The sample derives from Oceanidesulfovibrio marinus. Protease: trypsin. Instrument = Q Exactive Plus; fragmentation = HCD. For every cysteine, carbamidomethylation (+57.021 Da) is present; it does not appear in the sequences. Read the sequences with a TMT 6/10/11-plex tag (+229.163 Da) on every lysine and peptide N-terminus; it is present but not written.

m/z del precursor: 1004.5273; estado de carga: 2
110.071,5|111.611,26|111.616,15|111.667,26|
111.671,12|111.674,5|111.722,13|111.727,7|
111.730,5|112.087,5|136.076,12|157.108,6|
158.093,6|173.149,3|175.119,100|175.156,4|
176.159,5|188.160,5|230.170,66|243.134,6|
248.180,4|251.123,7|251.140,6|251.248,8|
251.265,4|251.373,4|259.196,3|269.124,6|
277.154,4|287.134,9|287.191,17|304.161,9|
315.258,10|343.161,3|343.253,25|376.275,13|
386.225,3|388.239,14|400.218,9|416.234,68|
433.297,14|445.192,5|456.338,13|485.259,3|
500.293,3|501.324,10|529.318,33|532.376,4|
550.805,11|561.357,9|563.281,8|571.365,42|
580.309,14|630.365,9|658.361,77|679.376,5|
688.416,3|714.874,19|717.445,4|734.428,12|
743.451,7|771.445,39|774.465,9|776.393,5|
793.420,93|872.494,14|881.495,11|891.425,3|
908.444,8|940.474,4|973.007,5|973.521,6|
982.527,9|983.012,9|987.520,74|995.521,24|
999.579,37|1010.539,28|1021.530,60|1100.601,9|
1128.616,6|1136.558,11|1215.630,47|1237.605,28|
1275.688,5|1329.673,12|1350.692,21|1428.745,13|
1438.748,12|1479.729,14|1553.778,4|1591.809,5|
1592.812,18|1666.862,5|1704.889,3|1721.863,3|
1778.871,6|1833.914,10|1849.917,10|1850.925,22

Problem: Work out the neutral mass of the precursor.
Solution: The m/z less the proton mass (1.00728), all multiplied by 2, is 2007.040 Da.

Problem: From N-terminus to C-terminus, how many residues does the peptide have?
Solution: Peptide length = 15 residues.

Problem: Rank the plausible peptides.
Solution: GELEITDLN(+0.98)NVYLER - near certain

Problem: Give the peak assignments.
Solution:
175.119,y1
304.161,y2
580.309,y4
679.376,y5
793.420,y6
908.444,y7
1021.530,y8
1136.558,y9
1237.605,y10
1350.692,y11
1479.729,y12
1592.812,y13
1721.863,y14
287.191,b1
416.234,b2
529.318,b3
658.361,b4
771.445,b5
872.494,b6
987.520,b7
1100.601,b8
1215.630,b9
1329.673,b10
1428.745,b11
1591.809,b12
1704.889,b13
157.108,y1-H2O
158.093,y1-NH3
287.134,y2-NH3
400.218,y3-NH3
563.281,y4-NH3
776.393,y6-NH3
891.425,y7-NH3
259.196,a1
388.239,a2
501.324,a3
630.365,a4
743.451,a5
995.521,precursor-H2O 2+
243.134,int. EL
277.154,int. YL
343.161,int. LN(+0.98)N
445.192,int. TDLN(+0.98)
485.259,int. ELEI
112.087,R-NH3 immonium
136.076,Y immonium
230.170,cleaved tag

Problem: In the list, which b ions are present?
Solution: b1, b2, b3, b4, b5, b6, b7, b8, b9, b10, b11, b12 and b13.

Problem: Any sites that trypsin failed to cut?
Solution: None.